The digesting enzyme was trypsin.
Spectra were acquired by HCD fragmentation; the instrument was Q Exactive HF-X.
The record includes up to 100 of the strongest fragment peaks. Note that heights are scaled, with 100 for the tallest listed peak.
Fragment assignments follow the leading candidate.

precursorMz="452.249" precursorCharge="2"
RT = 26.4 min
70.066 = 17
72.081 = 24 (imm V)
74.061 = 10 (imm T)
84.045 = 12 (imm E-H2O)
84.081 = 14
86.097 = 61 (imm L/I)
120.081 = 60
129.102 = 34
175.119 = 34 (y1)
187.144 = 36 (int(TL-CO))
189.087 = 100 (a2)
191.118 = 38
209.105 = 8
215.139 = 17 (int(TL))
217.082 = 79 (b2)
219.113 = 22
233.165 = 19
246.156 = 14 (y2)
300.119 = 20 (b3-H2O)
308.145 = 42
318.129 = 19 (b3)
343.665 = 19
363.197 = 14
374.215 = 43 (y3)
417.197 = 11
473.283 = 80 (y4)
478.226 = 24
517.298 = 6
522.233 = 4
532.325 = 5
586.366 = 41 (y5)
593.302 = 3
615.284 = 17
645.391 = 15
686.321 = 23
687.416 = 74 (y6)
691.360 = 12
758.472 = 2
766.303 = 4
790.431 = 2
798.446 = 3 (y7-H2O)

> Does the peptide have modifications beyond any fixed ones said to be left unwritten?
No reportable modification.

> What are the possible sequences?
SETLVQAR, 99%

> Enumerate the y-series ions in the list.
y1, y2, y3, y4, y5 and y6.

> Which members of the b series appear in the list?
b2 and b3.